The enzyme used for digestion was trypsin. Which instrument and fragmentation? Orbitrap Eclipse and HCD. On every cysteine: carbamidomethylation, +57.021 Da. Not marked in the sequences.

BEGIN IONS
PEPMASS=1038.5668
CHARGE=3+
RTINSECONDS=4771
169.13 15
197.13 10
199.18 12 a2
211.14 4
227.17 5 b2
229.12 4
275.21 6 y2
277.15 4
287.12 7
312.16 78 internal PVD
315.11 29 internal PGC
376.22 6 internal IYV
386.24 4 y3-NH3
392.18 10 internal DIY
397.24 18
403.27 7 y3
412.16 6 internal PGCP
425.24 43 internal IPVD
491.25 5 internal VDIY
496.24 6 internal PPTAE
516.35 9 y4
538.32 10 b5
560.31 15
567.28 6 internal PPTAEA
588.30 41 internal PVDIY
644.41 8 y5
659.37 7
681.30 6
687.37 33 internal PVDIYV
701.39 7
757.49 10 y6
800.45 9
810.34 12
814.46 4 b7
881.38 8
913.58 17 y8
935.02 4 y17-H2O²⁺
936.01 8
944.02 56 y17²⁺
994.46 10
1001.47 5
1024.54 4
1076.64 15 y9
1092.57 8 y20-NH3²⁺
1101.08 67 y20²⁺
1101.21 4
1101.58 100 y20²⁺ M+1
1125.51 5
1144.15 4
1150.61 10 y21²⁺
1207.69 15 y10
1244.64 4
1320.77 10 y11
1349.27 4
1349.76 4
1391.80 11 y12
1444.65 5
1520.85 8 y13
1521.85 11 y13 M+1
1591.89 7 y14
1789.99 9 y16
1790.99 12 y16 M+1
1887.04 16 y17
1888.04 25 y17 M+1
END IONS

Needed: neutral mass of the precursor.
Multiplying (m/z − 1.00728) by 3 gives a neutral mass of 3112.679 Da.

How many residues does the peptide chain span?
28 residues long.

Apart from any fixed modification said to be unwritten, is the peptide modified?
Modifications to report: none.

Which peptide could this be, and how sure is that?
1. IIPVDIYVPGCPPTAEALMYGVLQLQKK 98%

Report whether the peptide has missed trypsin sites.
Yes: after K27 (1 in all).

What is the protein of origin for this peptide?
Probable NADH dehydrogenase [ubiquinone] iron-sulfur protein 7, mitochondrial (ND-20, Q9VXK7), residues 181 to 208.

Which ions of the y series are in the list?
y2, y3, y4, y5, y6, y8, y9, y10, y11, y12, y13, y14, y16, y17, y20 and y21.